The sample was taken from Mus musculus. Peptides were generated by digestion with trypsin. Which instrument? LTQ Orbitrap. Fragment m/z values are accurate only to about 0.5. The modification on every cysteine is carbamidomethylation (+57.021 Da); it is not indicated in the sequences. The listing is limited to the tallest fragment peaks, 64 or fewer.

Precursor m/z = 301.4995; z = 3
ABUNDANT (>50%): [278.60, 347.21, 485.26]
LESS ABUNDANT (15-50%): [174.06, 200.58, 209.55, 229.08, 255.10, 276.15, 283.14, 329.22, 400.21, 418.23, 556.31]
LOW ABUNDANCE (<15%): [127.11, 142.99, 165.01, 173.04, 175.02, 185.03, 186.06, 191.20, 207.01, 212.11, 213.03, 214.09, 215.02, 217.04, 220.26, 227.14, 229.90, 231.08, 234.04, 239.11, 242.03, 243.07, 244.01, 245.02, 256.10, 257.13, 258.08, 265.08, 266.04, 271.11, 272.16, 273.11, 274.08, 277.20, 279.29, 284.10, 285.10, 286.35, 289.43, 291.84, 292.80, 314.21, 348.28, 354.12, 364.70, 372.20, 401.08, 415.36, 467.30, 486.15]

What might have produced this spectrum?
HFSLAATR
Estimated confidence: almost certain, 99%

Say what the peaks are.
276.15	y2
347.21	y3
418.23	y4
209.55	y4(2+)
372.20	b3
485.26	b4
243.07	b4(2+)
556.31	b5
278.60	b5(2+)
314.21	b6(2+)
364.70	b7(2+)
329.22	y3-H2O
400.21	y4-H2O
200.58	y4-H2O(2+)
354.12	b3-H2O
401.08	y4-H2O 13C
486.15	b4 13C

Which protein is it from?
Tropomodulin-3 (Tmod3, Q9JHJ0), residues 231 to 238.

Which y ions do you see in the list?
y2, y3 and y4.

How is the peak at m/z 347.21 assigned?
Identity of m/z 347.21: y3 - the last 3 residues (ATR), charge 1+.

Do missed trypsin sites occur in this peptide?
Count: 0.